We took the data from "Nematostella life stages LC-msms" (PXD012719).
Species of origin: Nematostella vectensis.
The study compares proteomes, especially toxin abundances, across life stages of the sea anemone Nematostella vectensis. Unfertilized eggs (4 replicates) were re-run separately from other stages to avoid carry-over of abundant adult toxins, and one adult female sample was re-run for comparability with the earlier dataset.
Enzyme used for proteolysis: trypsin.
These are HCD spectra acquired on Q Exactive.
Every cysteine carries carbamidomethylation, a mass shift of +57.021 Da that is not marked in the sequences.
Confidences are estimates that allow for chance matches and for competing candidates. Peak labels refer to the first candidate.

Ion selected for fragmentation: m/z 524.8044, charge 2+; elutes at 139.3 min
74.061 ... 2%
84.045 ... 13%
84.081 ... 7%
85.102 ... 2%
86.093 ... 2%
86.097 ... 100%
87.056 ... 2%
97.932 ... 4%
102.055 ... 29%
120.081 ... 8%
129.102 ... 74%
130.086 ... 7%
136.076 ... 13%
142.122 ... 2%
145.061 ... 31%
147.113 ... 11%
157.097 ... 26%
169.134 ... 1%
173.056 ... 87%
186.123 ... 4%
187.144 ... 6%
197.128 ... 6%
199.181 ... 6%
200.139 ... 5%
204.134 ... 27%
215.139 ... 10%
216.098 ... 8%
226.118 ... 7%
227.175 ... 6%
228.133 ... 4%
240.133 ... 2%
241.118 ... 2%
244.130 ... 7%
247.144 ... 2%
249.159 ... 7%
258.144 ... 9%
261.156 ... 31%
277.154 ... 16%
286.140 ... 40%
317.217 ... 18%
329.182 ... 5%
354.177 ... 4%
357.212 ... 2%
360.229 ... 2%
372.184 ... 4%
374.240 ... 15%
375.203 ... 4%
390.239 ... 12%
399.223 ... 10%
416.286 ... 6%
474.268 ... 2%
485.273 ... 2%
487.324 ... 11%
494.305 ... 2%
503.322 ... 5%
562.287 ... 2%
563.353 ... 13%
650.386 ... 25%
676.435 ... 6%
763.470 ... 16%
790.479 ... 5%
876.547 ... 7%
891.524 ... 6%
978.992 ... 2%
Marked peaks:
147.113: y1
261.156: y2
374.240: y3
487.324: y4
650.386: y5
763.470: y6
876.547: y7
173.056: b1
286.140: b2
399.223: b3
562.287: b4
129.102: y1-H2O
130.086: y1-NH3
244.130: y2-NH3
357.212: y3-NH3
145.061: a1
258.144: a2
199.181: int. LL-CO
200.139: int. LN-CO
227.175: int. LL
228.133: int. LN
249.159: int. LY-CO
277.154: int. LY
390.239: int. LLY
503.322: int. LLYL
84.045: imm. E-H2O
84.081: imm. K-NH3
86.097: imm. L/I
87.056: imm. N
102.055: imm. E
136.076: imm. Y
Leading candidate: [+43.0058]-ELLYLLNK (90%)
Molecular formula: C49H81N11O14; Calculated mass: 1047.5964 Da; Share of listed intensity explained: 75%; Bonds covered: 7 of 7; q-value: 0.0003; Protein: Hypoxia up-regulated protein 1 (NEMVEDRAFT_v1g172038, A7SM46); Position in protein: 912-919; Observed mass: 1047.594 Da; Stretches of unproven order: none